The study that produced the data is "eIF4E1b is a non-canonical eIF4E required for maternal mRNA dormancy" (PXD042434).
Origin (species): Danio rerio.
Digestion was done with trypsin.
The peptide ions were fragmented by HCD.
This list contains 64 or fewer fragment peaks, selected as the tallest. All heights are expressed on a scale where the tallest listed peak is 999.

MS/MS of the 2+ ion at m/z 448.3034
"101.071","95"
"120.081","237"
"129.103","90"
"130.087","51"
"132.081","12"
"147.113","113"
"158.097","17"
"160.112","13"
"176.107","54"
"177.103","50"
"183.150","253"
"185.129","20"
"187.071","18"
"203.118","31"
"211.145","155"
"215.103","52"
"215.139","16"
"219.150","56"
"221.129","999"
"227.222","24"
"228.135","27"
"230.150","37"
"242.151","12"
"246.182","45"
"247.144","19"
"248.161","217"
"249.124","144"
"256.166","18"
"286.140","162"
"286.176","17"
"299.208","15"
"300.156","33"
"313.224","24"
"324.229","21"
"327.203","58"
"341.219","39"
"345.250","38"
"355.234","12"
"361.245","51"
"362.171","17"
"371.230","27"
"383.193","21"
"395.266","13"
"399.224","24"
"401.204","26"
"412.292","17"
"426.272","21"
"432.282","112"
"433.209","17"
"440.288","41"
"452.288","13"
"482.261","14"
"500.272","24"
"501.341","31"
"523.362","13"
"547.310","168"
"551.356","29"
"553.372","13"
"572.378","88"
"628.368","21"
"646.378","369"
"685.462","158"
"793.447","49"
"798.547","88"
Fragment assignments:
- 147.113: y1+
- 246.182: y2+
- 345.250: y3+
- 501.341: y5+
- 572.378: y6+
- 685.462: y7+
- 798.547: y8+
- 211.145: b2+
- 324.229: b3+
- 395.266: b4+
- 452.288: b5+
- 551.356: b6+
- 129.103: y1-H2O+
- 130.087: y1-NH3+
- 183.150: a2+
- 523.362: a6+
- 228.135: internal AGV
- 242.151: internal IAG
- 256.166: internal GVV
- 327.203: internal AGVV
- 341.219: internal IAGV
- 355.234: internal LIAG
Possible peptides:
- PLIAGVVVK, very strong
Mods: none | Chemical formula: C43H78N10O10 | Theoretical neutral mass: 894.5902 Da | Bond coverage: 8 of 8 | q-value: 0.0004 | Measured neutral mass: 894.592 Da | Order not fixed by the main ion series: none